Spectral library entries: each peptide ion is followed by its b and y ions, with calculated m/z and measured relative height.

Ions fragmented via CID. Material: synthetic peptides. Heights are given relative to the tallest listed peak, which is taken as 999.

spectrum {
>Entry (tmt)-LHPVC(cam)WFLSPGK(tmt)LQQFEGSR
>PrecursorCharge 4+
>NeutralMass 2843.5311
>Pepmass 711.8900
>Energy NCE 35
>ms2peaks
289.1866|40 <b3++> / 319.1725|50 <y3> / 338.7208|80 <b4++> / 343.2543|90 <b1> / 418.7361|170 <b5++> / 448.2150|30 <y4> / 480.3132|420 <b2> / 482.7460|40 <y8++> /
492.6104|190 <y11+++> / 511.7758|220 <b6++> / 521.6212|100 <y12+++> / 559.3158|30 <y13+++> / 577.3660|40 <b3> / 585.3100|370 <b7++> / 595.2834|60 <y5> / 608.3386|40 <y14+++> /
627.6918|40 <b12+++> / 641.8521|210 <b8++> / 661.3749|50 <y9++> / 665.3865|60 <b13+++> / 670.3651|80 <y15+++> / 676.4344|450 <b4> / 685.3680|250 <b9++> / 689.8857|90 <y10++> /
723.3420|50 <y6> / 733.8944|30 <b10++> / 738.4120|949 <y11++> / 750.7589|40 <b15+++> / 762.4052|20 <b11++> / 781.9280|999 <y12++> / 799.7817|30 <b16+++> / 834.7686|30 <y19+++> /
836.4650|110 <b5> / 838.4701|859 <y13++> / 842.7959|80 <b17+++> / 851.4006|40 <y7> / 861.8030|40 <b18+++> / 890.8137|40 <b19+++> / 912.0043|569 <y14++> / 941.0341|10 <b12++> /
964.4847|40 <y8> / 997.5762|30 <b13++> / 1005.0439|370 <y15++> / 1022.5443|40 <b6> / 1061.6055|10 <b14++> / 1085.0593|589 <y16++> / 1134.5935|20 <y17++> / 1169.6128|20 <b7> /
1282.6968|10 <b8>
}

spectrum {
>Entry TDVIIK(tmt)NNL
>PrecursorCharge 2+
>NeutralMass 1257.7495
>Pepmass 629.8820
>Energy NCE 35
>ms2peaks
217.0819|20 <b2> / 246.1448|30 <y2> / 316.1503|120 <b3> / 359.2265|50 <y4++> / 360.1878|60 <y3> / 415.7685|50 <y5++> / 429.2344|160 <b4> / 450.2918|50 <b6++> /
472.3105|160 <y6++> / 507.3133|270 <b7++> / 521.8447|220 <y7++> / 542.3184|220 <b5> / 564.3347|999 <b8++> / 579.3582|230 <y8++> / 717.4457|300 <y4> / 830.5297|270 <y5> /
899.5764|200 <b6> / 943.6138|70 <y6> / 1013.6193|70 <b7>
}

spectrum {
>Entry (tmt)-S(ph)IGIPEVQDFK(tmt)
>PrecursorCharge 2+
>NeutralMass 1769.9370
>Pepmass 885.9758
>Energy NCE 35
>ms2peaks
376.2757|100 <y1> / 397.1686|40 <b1> / 523.3442|300 <y2> / 546.3004|20 <y7++> / 567.2741|60 <b3> / 602.8424|20 <y8++> / 638.3711|120 <y3> / 680.3582|569 <b4> /
766.4297|70 <y4> / 777.4109|20 <b5> / 865.4981|110 <y5> / 906.4535|30 <b6> / 994.5406|10 <y6> / 1005.5219|40 <b7> / 1091.5934|999 <y7> / 1133.5806|30 <b8> /
1204.6775|70 <y8> / 1248.6074|150 <b9> / 1261.6990|110 <y9> / 1374.7831|80 <y10> / 1395.6759|40 <b10>
}

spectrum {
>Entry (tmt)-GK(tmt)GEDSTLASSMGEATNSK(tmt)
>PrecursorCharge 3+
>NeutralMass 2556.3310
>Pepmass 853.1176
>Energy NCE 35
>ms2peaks
287.1917|12 <b1> / 322.7284|12 <b2++> / 375.2214|12 <y5++> / 376.2757|195 <y1> / 415.7604|85 <b4++> / 516.7899|73 <b6++> / 533.7737|24 <y8++> / 567.3138|37 <b7++> /
577.3507|24 <y3> / 620.8057|49 <y10++> / 701.4710|12 <b3> / 712.8663|37 <y12++> / 746.4064|402 <b11++> / 749.4355|670 <y5> / 763.3901|24 <y13++> / 806.9061|24 <y14++> /
811.9266|317 <b12++> / 830.5136|73 <b4> / 840.4374|134 <b13++> / 878.4781|256 <y6> / 904.9587|548 <b14++> / 935.4995|926 <y7> / 940.4772|999 <b15++> / 945.5406|110 <b5> /
957.4516|12 <y17++> / 991.0010|451 <b16++> / 1032.5726|37 <b6> / 1048.0226|366 <b17++> / 1066.5400|268 <y8> / 1091.5386|256 <b18++> / 1133.6202|61 <b7> / 1136.0806|61 <y18++> /
1153.5720|207 <y9> / 1240.6041|244 <y10> / 1246.7043|85 <b8> / 1311.6412|158 <y11> / 1317.7415|122 <b9> / 1404.7734|49 <b10> / 1424.7252|24 <y12> / 1491.8055|24 <b11> /
1612.8049|171 <y14> / 1622.8459|12 <b12> / 1727.8319|12 <y15>
}

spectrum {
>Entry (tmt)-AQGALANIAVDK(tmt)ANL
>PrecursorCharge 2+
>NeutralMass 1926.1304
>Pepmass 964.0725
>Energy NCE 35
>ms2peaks
301.2073|174 <b1> / 429.2659|105 <b2> / 486.2874|81 <b3> / 557.3245|221 <b4> / 670.4086|999 <b5> / 674.4398|534 <y4> / 685.9139|35 <y11++> / 721.4324|12 <y12++> /
741.4457|221 <b6> / 749.9432|23 <y13++> / 789.4668|256 <y5> / 805.9852|500 <b12++> / 813.9725|35 <y14++> / 841.5037|349 <b13++> / 855.4886|256 <b7> / 888.5352|151 <y6> /
898.5251|476 <b14++> / 968.5726|105 <b8> / 1039.6097|139 <b9> / 1072.6564|116 <y8> / 1138.6782|151 <b10> / 1186.6993|163 <y9> / 1253.7051|395 <b11> / 1257.7365|186 <y10> /
1370.8204|105 <y11> / 1441.8575|46 <y12> / 1498.8790|105 <y13> / 1626.9376|35 <y14>
}